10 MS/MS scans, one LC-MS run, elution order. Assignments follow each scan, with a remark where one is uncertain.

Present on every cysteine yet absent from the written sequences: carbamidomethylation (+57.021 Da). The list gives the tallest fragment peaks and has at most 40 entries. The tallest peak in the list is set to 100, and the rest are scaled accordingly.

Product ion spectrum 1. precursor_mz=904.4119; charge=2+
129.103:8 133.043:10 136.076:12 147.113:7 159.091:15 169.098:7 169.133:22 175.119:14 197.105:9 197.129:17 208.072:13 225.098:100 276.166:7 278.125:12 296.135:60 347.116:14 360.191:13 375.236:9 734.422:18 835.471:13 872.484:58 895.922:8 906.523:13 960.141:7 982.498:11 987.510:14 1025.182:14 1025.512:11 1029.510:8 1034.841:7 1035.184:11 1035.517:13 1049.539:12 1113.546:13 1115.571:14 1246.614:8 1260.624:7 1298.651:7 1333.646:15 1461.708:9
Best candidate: unidentified

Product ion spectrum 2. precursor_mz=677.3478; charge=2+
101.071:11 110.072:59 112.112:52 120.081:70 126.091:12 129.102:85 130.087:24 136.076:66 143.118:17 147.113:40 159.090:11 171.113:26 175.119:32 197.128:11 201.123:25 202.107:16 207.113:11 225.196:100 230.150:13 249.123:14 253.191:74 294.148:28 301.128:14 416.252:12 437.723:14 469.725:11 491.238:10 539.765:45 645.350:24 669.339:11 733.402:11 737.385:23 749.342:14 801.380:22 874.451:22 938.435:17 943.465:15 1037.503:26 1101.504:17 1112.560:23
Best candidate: (+26)-ILYHSSFSVM(ox)K 0.85
PTMs: an acetaldehyde adduct on the N-terminus and oxidation on M10
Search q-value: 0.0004
Peak labels:
* 225.196 = a2
* 129.102 = y1-H2O
* 253.191 = b2
* 120.081 = imm F
* 136.076 = imm Y
* 110.072 = imm H
* 112.112 = a1
* 147.113 = y1
* 294.148 = y2
* 1037.503 = y9-CH4SO
* 645.350 = p-CH4SO²⁺
* 130.087 = y1-NH3
* 737.385 = y7-CH4SO
* 801.380 = y7
* 874.451 = b7
* 938.435 = y8
* 1101.504 = y9
* 943.465 = b8-H2O
* 301.128 = int(YH)
* 437.723 = b7²⁺
* 230.150 = y2-CH4SO
* 416.252 = b3
* 469.725 = y8²⁺

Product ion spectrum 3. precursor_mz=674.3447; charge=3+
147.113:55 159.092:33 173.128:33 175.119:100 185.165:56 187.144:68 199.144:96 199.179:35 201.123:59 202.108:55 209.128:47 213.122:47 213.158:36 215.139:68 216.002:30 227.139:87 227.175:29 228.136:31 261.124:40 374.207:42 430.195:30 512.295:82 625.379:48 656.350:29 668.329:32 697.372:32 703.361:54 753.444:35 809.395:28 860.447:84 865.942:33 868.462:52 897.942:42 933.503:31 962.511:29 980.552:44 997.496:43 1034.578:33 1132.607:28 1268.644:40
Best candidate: (+26)-ISIEM(ox)HGTLEDQLSHLR 0.85
PTMs: an acetaldehyde adduct on the N-terminus and oxidation on M5
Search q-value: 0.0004
Peak labels:
* 175.119 = y1
* 199.144 = a2
* 227.139 = b2
* 512.295 = y4
* 215.139 = int(TL)
* 187.144 = int(TL-CO)
* 201.123 = int(SI)
* 703.361 = y12²⁺
* 868.462 = y7
* 625.379 = y5
* 209.128 = b2-H2O
* 997.496 = y8
* 897.942 = y15²⁺
* 1268.644 = y11
* 753.444 = y6
* 865.942 = y15-CH4SO²⁺
* 173.128 = int(SI-CO)
* 668.329 = p-H2O³⁺

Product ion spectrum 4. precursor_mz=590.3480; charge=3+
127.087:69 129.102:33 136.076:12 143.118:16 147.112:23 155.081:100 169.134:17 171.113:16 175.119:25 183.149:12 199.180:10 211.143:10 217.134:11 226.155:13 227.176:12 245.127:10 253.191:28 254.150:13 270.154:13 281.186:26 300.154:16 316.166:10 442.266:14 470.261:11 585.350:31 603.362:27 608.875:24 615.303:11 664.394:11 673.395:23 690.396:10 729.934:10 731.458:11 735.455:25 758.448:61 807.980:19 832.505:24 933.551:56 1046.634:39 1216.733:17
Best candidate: GPVGLEGLLTTKW(ox)LLR 0.70
Peak labels:
* 155.081 = b2
* 127.087 = a2
* 758.448 = y13²⁺
* 933.551 = y7
* 1046.634 = y8
* 585.350 = y4-H2O
* 603.362 = y4
* 175.119 = y1
* 832.505 = y6
* 608.875 = y10²⁺
* 673.395 = y11²⁺
* 807.980 = y14²⁺
* 1216.733 = y10
* 143.118 = int(GL-CO)
* 300.154 = int(GLE)
* 171.113 = int(GL)
* 226.155 = a3
* 254.150 = b3
* 227.176 = int(LL)
* 664.394 = y11-H2O²⁺
* 731.458 = y5
* 729.934 = y12²⁺
* 316.166 = int(W(ox)L)
* 199.180 = int(LL-CO)

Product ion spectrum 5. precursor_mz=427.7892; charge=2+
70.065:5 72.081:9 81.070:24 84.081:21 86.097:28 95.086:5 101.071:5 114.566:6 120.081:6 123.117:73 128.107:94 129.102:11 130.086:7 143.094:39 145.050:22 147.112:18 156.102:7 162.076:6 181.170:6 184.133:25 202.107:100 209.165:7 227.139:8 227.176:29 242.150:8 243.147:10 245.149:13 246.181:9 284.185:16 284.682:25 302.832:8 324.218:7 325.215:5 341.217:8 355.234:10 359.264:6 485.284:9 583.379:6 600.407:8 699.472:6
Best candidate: (ac)-LVQLLVK 0.75
Peak labels:
* 128.107 = a1
* 227.176 = a2
* 86.097 = imm L/I
* 84.081 = imm K-NH3
* 147.112 = y1
* 129.102 = y1-H2O
* 355.234 = a3
* 72.081 = imm V
* 246.181 = y2
* 341.217 = int(VQL)
* 600.407 = y5
* 130.086 = y1-NH3
* 156.102 = b1
* 359.264 = y3
* 583.379 = y5-NH3
* 699.472 = y6
* 101.071 = imm Q

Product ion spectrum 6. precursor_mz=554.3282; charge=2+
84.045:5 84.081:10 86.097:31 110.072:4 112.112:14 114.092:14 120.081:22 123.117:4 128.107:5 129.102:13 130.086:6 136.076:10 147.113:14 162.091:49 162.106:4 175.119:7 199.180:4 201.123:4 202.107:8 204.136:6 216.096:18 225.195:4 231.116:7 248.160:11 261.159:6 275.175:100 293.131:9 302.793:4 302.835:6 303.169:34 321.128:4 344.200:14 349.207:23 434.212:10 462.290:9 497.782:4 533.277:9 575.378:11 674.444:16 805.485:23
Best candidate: (+26)-LYMVLITTK 0.80
Peak labels:
* 275.175 = a2
* 303.169 = b2
* 86.097 = imm L/I
* 805.485 = y7
* 349.207 = y3
* 674.444 = y6
* 344.200 = int(MVL)
* 147.113 = y1
* 112.112 = a1
* 129.102 = y1-H2O
* 575.378 = y5
* 248.160 = y2
* 434.212 = b3
* 84.081 = imm K-NH3
* 136.076 = imm Y
* 533.277 = b4
* 462.290 = y4
* 231.116 = int(MV)
* 130.086 = y1-NH3

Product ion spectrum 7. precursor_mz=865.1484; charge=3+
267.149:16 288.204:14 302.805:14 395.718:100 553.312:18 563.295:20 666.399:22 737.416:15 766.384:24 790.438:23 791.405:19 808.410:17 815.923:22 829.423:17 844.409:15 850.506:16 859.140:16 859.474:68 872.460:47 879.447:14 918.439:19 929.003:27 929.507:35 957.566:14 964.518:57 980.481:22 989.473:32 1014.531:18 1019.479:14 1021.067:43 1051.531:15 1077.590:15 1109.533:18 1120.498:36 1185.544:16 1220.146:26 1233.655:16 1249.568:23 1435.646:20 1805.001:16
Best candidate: (+26)-KGGGNLLAIIVGGAQEALDARPGAYR 0.30
Peak labels:
* 395.718 = y7²⁺
* 859.474 = p-NH3³⁺
* 964.518 = y19²⁺
* 872.460 = y17²⁺
* 1021.067 = y20²⁺
* 929.507 = b20-NH3²⁺
* 929.003 = y18²⁺
* 1220.146 = y25²⁺
* 766.384 = y15²⁺
* 790.438 = y7
* 815.923 = y16²⁺
* 666.399 = b7
* 563.295 = y5
* 553.312 = b6
* 859.140 = p-H2O³⁺
* 850.506 = b9
* 1077.590 = y21²⁺
* 737.416 = b8

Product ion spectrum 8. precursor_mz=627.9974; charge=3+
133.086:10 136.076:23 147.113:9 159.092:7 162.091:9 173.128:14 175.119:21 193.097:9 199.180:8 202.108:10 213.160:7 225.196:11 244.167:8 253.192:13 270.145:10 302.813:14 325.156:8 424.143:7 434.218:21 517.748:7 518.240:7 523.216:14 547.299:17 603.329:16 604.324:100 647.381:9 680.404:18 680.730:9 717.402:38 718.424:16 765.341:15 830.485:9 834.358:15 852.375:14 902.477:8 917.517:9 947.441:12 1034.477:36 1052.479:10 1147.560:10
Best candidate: (ac)-EDHVLESLSLLGLVCR 0.80
Peak labels:
* 604.324 = y5
* 717.402 = y6
* 1034.477 = b9-H2O
* 175.119 = y1
* 434.218 = y3
* 547.299 = y4
* 834.358 = b7-H2O
* 765.341 = b6
* 523.216 = b4
* 852.375 = b7
* 947.441 = b8-H2O
* 1147.560 = b10-H2O
* 1052.479 = b9
* 917.517 = y8
* 830.485 = y7
* 424.143 = b3
* 213.160 = int(VL)
* 517.748 = b9-H2O²⁺

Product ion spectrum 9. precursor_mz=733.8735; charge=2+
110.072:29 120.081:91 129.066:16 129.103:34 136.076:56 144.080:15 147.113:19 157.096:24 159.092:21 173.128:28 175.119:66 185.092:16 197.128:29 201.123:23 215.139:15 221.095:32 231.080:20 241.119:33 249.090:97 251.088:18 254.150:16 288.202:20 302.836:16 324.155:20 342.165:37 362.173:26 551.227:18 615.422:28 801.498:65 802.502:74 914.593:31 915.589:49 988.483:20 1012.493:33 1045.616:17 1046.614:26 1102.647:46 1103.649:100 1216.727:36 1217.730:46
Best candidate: (+26)-VDTIFQMMNTLK 0.35
Peak labels:
* 120.081 = imm F
* 342.165 = b3
* 129.103 = y1-H2O
* 1012.493 = y8
* 241.119 = b2
* 324.155 = b3-H2O
* 147.113 = y1

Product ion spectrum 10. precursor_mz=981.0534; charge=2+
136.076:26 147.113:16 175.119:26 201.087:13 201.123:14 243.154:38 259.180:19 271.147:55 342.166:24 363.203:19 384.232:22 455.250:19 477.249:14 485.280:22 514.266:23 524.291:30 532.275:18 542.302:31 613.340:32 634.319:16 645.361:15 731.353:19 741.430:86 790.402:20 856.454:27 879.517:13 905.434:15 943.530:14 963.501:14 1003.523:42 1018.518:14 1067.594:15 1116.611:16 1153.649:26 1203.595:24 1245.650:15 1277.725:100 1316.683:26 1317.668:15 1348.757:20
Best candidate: (+26)-LMITGAAPISTPVLTFFR 0.90
PTMs: an acetaldehyde adduct on the N-terminus
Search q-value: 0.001
Peak labels:
* 1277.725 = y11
* 271.147 = b2
* 243.154 = a2
* 613.340 = b6
* 542.302 = b5
* 524.291 = b5-H2O
* 175.119 = y1
* 384.232 = b3
* 485.280 = b4
* 1348.757 = y12
* 1067.594 = y9
* 879.517 = y7

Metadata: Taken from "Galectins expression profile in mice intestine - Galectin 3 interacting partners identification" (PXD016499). The sample was sourced from Mus musculus. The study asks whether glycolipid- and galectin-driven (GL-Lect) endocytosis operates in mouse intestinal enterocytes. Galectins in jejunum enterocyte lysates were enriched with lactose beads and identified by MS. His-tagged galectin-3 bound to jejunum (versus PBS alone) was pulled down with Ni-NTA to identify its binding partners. Sample conditions: strain: C57BL/6; material: jejunum enterocytes. Protein digestion was performed with trypsin. Fragmentation was done with HCD.